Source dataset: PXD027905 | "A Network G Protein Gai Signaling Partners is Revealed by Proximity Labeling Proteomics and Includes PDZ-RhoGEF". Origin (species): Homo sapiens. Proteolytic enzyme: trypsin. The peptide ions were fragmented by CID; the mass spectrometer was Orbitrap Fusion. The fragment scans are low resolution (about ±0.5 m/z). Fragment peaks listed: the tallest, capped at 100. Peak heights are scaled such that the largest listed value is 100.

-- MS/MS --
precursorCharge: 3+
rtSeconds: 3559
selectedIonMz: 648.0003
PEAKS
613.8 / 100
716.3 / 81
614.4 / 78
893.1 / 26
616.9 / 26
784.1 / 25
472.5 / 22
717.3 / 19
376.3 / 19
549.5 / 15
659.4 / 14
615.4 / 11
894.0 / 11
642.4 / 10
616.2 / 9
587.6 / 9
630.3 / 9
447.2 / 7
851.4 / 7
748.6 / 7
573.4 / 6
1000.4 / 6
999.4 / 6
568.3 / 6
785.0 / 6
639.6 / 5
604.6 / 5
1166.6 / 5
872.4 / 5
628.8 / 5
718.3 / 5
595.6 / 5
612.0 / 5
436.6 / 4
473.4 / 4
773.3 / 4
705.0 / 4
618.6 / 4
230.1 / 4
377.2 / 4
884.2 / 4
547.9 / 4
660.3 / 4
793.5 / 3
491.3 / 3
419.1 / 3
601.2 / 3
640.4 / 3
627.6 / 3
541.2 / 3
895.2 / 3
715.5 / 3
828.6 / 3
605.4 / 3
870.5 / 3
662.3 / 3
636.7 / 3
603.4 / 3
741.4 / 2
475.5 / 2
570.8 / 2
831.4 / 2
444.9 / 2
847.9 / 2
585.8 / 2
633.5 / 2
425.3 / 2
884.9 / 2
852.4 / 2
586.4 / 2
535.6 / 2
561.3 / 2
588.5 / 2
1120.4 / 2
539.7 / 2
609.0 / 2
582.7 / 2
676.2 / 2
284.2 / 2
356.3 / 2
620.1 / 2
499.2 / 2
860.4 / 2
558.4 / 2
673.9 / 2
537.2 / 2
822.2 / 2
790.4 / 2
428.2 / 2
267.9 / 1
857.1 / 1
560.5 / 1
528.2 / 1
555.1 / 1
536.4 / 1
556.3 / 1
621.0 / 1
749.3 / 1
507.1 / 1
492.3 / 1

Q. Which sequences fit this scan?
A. (tmt)-GC(cam)PGDGPEAGRPADK(tmt)
Chance of being right: 99%

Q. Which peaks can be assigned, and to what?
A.
376.3 → y1
377.2 → y1 iso1
447.2 → b2
472.5 → y7 2+
491.3 → y2
492.3 → y2 iso1
601.2 → b4
613.8 → y10 2+
659.4 → y4
660.3 → y4 iso1
716.3 → b5
717.3 → b5 iso1
773.3 → b6
784.1 → b14 2+
870.5 → b7
872.4 → y6
999.4 → b8